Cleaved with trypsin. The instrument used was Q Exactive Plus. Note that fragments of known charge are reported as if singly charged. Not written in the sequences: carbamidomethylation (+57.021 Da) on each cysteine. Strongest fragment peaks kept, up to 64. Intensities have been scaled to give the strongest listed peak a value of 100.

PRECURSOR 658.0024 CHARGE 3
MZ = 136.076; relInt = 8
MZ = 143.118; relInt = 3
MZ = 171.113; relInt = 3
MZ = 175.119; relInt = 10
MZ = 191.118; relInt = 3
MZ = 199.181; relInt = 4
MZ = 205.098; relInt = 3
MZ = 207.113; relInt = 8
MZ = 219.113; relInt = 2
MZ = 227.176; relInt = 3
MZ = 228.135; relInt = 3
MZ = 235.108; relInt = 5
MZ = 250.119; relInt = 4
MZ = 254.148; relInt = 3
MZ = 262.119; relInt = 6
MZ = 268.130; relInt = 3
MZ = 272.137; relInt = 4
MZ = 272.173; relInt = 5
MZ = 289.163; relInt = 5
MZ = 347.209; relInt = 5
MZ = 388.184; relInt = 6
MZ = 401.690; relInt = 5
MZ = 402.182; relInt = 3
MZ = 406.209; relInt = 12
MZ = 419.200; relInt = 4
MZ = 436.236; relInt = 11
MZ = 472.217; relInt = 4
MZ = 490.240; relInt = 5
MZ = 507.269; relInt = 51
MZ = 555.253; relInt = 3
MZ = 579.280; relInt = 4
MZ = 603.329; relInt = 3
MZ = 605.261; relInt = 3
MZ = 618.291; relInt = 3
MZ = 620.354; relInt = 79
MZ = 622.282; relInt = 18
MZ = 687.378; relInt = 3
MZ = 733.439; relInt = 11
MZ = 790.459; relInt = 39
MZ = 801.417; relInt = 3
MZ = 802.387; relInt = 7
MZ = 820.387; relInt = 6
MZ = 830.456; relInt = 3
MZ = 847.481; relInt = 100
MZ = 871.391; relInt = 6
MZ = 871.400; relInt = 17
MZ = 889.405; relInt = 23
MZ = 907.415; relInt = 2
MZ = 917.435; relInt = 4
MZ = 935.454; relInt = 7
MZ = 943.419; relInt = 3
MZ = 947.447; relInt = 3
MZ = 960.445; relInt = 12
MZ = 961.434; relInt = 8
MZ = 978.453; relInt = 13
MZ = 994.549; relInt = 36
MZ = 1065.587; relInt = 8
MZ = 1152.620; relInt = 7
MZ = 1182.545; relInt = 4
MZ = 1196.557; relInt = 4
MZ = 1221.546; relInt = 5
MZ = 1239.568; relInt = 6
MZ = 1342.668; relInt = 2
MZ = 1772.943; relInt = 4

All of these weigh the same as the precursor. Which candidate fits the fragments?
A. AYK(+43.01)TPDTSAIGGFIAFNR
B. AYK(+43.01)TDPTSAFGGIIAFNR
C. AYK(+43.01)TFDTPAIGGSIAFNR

B, namely AYK(+43.01)TDPTSAFGGIIAFNR. Count the b and y ions that match: 13 for A, 19 for B and 7 for C.

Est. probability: 0.85
Assigned peaks:
y1 175.119
y2 289.163
y3 436.236
y4 507.269
y5 620.354
y6 733.439
y7 790.459
y8 847.481
y9 994.549
y10 1065.587
y11 1152.620
b2 235.108
b3 406.209
b5 622.282
b7 820.387
b8 907.415
b9 978.453
b11 1182.545
b12 1239.568
y2-NH3 272.137
y4-NH3 490.240
y5-NH3 603.329
y8-NH3 830.456
b5-NH3 605.261
b7-H2O^2+ 401.690
b7-NH3^2+ 402.182
b8-H2O 889.405
b9-H2O 960.445
b9-NH3 961.434
b12-H2O 1221.546
a2 207.113
internal GI-CO 143.118
internal GI 171.113
internal AF-CO 191.118
internal II-CO 199.181
internal FG 205.098
internal AF 219.113
internal II 227.176
internal GGI 228.135
internal FN 262.119
internal K(+43.01)TD 388.184
imm(Y) 136.076